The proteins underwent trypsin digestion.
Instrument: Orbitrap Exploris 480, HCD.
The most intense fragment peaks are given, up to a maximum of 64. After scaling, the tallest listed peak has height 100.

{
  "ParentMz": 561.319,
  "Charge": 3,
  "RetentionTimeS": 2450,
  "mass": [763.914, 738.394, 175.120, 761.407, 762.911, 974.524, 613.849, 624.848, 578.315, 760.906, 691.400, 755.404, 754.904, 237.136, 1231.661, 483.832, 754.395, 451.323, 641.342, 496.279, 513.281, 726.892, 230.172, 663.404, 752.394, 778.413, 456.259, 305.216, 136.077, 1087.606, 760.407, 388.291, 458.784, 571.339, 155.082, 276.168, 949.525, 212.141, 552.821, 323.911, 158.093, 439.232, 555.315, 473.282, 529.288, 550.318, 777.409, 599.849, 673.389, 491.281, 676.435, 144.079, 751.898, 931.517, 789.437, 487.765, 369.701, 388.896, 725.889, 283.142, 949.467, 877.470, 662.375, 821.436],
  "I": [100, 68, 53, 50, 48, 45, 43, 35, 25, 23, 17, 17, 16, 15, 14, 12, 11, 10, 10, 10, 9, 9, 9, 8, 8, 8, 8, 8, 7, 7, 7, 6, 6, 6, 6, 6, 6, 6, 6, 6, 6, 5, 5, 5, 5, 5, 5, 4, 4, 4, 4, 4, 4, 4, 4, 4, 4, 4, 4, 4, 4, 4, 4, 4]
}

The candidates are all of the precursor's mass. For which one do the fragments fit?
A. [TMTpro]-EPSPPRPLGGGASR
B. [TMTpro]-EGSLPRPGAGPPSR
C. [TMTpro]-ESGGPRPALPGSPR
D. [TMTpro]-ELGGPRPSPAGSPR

[TMTpro]-EGSLPRPGAGPPSR, option B. How many b and y ions does each candidate match? 2 for A, 14 for B, 6 for C and 3 for D.

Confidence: almost certain
Assignments:
mz,ion
738.394,y8
175.120,y1
974.524,y10-NH3
613.849,b10^2+
624.848,y13^2+
578.315,b3
691.400,b4
1231.661,y13-NH3
641.342,y7
496.279,y10^2+
513.281,y5
663.404,a4
456.259,y4
305.216,tag ion
1087.606,y11-NH3
155.082,internal PG
552.821,y11^2+
158.093,y1-NH3
439.232,y4-NH3
555.315,prec-H2O^3+
550.318,a3
673.389,b4-H2O
491.281,b2
487.765,y10-NH3^2+
369.701,y8^2+
283.142,internal PGAG
877.470,y9-NH3
662.375,b11^2+